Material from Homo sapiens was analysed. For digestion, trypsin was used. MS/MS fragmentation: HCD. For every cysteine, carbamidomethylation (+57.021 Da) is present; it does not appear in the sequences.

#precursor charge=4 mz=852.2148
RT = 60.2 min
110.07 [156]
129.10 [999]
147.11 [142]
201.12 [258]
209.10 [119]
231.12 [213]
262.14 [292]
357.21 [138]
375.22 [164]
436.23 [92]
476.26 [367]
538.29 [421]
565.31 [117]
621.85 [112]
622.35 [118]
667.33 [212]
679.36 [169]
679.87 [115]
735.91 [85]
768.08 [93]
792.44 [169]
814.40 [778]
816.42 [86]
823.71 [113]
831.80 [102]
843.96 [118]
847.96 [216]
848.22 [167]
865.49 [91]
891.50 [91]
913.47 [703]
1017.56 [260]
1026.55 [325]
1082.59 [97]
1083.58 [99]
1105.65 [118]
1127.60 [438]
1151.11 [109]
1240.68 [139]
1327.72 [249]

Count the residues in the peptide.
29 amino acid residues.

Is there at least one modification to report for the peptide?
No modification to report.

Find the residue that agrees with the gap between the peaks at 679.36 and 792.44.
Observed 113.08, residue mass 113.08, matched to leucine or isoleucine (L/I).

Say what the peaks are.
110.07 imm H, 129.10 y1-H2O, 147.11 y1, 201.12 a2, 209.10 int(HA), 262.14 y2, 357.21 b3, 375.22 y3, 436.23 int(HANI), 476.26 b4-H2O, 538.29 y4, 565.31 b5, 621.85 b11++, 622.35 b11++ iso1, 667.33 y5, 679.36 b6, 735.91 b13++, 792.44 b7, 814.40 y6, 831.80 b22+++, 847.96 precursor-NH3++++, 848.22 precursor-NH3++++ iso1, 891.50 b8, 913.47 y7, 1026.55 y8, 1082.59 y18++, 1083.58 b19++, 1105.65 b10, 1127.60 y9, 1151.11 y19++, 1240.68 y10, 1327.72 y11

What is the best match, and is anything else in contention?
1. DLKHANIVTLHDIIHTEKSLTLVFEYLDK, probability 0.99